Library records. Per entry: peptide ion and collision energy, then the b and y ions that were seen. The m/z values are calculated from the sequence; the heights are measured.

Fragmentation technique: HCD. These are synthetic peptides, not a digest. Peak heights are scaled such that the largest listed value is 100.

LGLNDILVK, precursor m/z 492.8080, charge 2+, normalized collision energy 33
147.11 = 19 [y1]
171.11 = 24 [b2]
246.18 = 17 [y2]
284.20 = 3 [b3]
351.21 = 1 [y6^2]
359.27 = 21 [y3]
398.24 = 8 [b4]
407.76 = 2 [y7^2]
513.27 = 12 [b5]
587.38 = 26 [y5]
626.35 = 11 [b6]
701.42 = 81 [y6]
814.50 = 23 [y7]
871.52 = 100 [y8]

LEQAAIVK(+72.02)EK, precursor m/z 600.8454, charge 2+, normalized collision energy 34
147.11 = 37 [y1]
243.13 = 50 [b2]
276.16 = 18 [y2]
344.72 = 2 [y5^2]
371.19 = 30 [b3]
442.23 = 11 [b4]
476.27 = 89 [y3]
513.27 = 6 [b5]
575.34 = 100 [y4]
626.35 = 2 [b6]
688.42 = 45 [y5]
759.46 = 77 [y6]
830.50 = 81 [y7]
958.56 = 44 [y8]
1087.60 = 14 [y9]

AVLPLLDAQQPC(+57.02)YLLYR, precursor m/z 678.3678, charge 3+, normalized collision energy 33
171.11 = 38 [b2]
175.12 = 18 [y1]
284.20 = 9 [b3]
338.18 = 10 [y2]
381.25 = 2 [b4]
451.27 = 13 [y3]
492.75 = 22 [y7^2]
494.33 = 3 [b5]
564.35 = 13 [y4]
727.41 = 21 [y5]
887.44 = 16 [y6]
921.54 = 3 [b9]
984.50 = 100 [y7]
1112.56 = 12 [y8]
1240.61 = 5 [y9]
1311.65 = 6 [y10]
1426.68 = 8 [y11]
1539.76 = 4 [y12]

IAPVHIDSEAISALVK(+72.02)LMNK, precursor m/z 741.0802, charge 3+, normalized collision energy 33
131.08 = 10 [y2^2]
147.11 = 38 [y1]
185.13 = 30 [b2]
261.16 = 46 [y2]
282.18 = 9 [b3]
392.20 = 36 [y3]
481.75 = 12 [b9^2]
505.28 = 36 [y4]
517.27 = 28 [b10^2]
518.31 = 11 [b5]
631.39 = 14 [b6]
705.40 = 81 [y5]
709.39 = 19 [b14^2]
804.46 = 70 [y6]
917.55 = 54 [y7]
962.49 = 46 [b9]
988.59 = 26 [y8]
1033.53 = 100 [b10]
1075.62 = 50 [y9]
1146.62 = 24 [b11]
1188.70 = 8 [y10]
1304.68 = 13 [b13]
1417.77 = 9 [b14]
1516.84 = 7 [b15]

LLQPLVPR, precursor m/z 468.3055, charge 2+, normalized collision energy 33
175.12 = 23 [y1]
227.18 = 16 [b2]
272.17 = 40 [y2]
291.19 = 6 [y5^2]
355.23 = 2 [b3]
371.24 = 5 [y3]
484.32 = 11 [y4]
581.38 = 100 [y5]
709.44 = 18 [y6]

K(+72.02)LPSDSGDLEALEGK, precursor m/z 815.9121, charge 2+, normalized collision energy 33
147.11 = 29 [y1]
204.13 = 16 [y2]
314.21 = 28 [b2]
333.18 = 10 [y3]
446.26 = 10 [y4]
517.30 = 21 [y5]
659.31 = 57 [y13^2]
759.42 = 17 [y7]
931.47 = 10 [y9]
1018.51 = 20 [y10]
1133.53 = 16 [y11]
1220.56 = 31 [y12]
1317.62 = 100 [y13]

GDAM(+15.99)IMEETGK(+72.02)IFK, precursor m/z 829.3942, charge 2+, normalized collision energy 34
147.11 = 25 [y1]
173.06 = 8 [b2]
244.09 = 96 [b3]
294.18 = 45 [y2]
391.13 = 75 [b4]
407.27 = 27 [y3]
504.21 = 12 [b5]
607.38 = 9 [y4]
664.40 = 27 [y5]
765.45 = 34 [y6]
894.49 = 30 [y7]
1023.54 = 61 [y8]
1154.58 = 100 [y9]
1267.66 = 34 [y10]

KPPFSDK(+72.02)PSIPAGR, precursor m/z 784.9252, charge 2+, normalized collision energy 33
175.12 = 4 [y1]
226.15 = 10 [b2]
232.14 = 1 [y2]
303.18 = 1 [y3]
400.23 = 19 [y4]
470.28 = 1 [b4]
513.31 = 2 [y5]
600.35 = 2 [y6]
623.82 = 1 [y11^2]
672.34 = 13 [b6]
672.35 = 13 [y12^2]
697.40 = 29 [y7]
720.88 = 100 [y13^2]
872.45 = 3 [b7]
897.52 = 27 [y8]
1012.54 = 5 [y9]
1056.54 = 1 [b9]
1099.57 = 15 [y10]
1169.62 = 4 [b10]
1246.64 = 11 [y11]
1343.70 = 54 [y12]
1440.75 = 7 [y13]